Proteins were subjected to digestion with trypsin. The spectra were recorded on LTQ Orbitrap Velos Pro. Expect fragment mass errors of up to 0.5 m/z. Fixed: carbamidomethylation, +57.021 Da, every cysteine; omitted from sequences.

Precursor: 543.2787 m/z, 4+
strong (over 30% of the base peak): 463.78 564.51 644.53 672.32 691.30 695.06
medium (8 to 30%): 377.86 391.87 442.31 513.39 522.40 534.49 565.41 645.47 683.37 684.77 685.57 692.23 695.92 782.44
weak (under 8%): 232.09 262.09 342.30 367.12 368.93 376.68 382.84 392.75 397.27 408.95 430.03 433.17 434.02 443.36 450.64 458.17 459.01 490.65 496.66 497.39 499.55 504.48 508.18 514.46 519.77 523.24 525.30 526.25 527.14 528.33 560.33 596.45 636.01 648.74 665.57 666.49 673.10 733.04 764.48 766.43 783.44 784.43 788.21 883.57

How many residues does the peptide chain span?
Residue count: 21.

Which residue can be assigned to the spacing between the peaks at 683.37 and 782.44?
Spacing 99.07 -> valine (V), residue mass 99.07.

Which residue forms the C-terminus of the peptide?
K, that is, lysine.

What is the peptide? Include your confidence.
VGARPDSVTCPDNLKGVEGAK, probability 0.99

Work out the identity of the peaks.
m/z 695.06: y13^2+
m/z 691.30: y20^3+
m/z 564.51: y11^2+
m/z 644.53: y12^2+
m/z 463.78: y13^3+
m/z 672.32: y19^3+
m/z 685.57: b13^2+
m/z 782.44: b8
m/z 442.31: b9^2+
m/z 683.37: b7
m/z 391.87: b8^2+
m/z 513.39: b10-H2O^2+
m/z 522.40: b10^2+
m/z 883.57: b9
m/z 560.33: y6

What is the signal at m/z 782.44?
The ion b8 accounts for m/z 782.44: the first 8 residues (VGARPDSV), charge 1+.

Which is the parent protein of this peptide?
DUF4333 domain-containing protein (A4S10_03164, A0A045JAX1), residues 125 to 145; number of other genes with the same peptide: 1.

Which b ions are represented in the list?
b7, b8, b9, b10 and b13.

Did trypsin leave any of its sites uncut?
No cut occurred after K15, so the count is 1.